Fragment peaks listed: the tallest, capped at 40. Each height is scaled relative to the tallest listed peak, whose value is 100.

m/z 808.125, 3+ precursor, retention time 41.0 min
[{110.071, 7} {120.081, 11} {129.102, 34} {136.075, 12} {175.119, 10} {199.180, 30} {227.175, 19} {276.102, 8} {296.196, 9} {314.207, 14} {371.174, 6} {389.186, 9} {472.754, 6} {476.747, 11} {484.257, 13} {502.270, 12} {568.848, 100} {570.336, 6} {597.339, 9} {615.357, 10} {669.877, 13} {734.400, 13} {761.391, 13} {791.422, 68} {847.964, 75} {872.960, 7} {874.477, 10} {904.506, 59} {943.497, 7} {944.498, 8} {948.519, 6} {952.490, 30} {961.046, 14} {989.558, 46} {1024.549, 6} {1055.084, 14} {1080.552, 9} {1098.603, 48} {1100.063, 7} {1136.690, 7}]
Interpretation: LLSMGLLINESDPVAVRGPLATR
Match confidence: 99%
Next best: nothing close
Modified residues: none
Source protein: Iron-sulfur cluster carrier protein (Amuc_2037, B2UP76)
Protein positions: 181-203
Taxon: Akkermansia muciniphila
Order not fixed by the main ion series: S11-D12, P13-T22
Peak assignments:
m/z 175.119: y1
m/z 1136.690: y11
m/z 568.848: y11^2+
m/z 669.877: y13^2+
m/z 734.400: y14^2+
m/z 791.422: y15^2+
m/z 847.964: y16^2+
m/z 904.506: y17^2+
m/z 961.046: y18^2+
m/z 989.558: y19^2+
m/z 1055.084: y20^2+
m/z 1098.603: y21^2+
m/z 227.175: b2
m/z 314.207: b3
m/z 502.270: b5
m/z 615.357: b6
m/z 296.196: b3-H2O
m/z 484.257: b5-H2O
m/z 597.339: b6-H2O
m/z 199.180: a2
m/z 276.102: SMG internal
m/z 389.186: LSMG internal

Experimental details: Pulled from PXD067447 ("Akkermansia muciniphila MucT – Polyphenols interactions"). The sample was prepared from Akkermansia muciniphila ATCC BAA-835. Experimental condition: strain: MucT (ATCC BAA-835); material: cells; medium: basal medium; treatment: vehicle control; time: 21 h. The proteins were cleaved with trypsin. Instrument: Orbitrap Exploris 480 (fragmentation by HCD).